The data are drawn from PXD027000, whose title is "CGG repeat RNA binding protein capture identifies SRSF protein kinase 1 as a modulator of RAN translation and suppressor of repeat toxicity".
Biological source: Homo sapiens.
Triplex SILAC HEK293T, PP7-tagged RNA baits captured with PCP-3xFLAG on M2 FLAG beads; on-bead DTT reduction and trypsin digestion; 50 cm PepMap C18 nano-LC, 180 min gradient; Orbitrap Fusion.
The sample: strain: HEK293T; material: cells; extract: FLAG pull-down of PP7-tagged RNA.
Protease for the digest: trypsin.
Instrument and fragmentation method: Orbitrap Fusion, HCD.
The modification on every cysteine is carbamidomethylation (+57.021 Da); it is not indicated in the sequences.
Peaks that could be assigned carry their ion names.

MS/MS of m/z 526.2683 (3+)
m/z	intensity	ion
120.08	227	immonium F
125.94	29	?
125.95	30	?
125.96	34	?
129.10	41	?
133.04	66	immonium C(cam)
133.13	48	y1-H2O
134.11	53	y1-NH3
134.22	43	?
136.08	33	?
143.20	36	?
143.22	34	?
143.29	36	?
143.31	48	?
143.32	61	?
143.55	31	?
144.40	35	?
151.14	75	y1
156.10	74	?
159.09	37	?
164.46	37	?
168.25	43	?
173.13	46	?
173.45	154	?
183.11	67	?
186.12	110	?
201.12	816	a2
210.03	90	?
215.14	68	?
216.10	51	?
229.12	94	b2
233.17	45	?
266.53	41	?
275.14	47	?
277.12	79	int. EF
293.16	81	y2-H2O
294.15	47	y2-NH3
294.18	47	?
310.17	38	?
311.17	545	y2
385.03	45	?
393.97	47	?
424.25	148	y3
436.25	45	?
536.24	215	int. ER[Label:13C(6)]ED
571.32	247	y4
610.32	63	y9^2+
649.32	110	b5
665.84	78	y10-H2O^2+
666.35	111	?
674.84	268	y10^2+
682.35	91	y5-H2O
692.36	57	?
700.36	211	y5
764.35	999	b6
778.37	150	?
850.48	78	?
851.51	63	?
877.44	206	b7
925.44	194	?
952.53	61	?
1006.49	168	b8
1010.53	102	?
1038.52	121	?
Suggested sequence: DIER[Label:13C(6)]EDIEFICK[Label:2H(4)]
Chance of being right: 0.99
Modified residues: a heavy SILAC label on R4 and a SILAC label on K12; Molecular formula: C61[13C]6H103[2H]4N17O24S; Share of listed intensity explained: 66%; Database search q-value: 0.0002; Neutral mass: 1575.783 Da; Order not fixed by the main ion series: D1-I2, R4-E5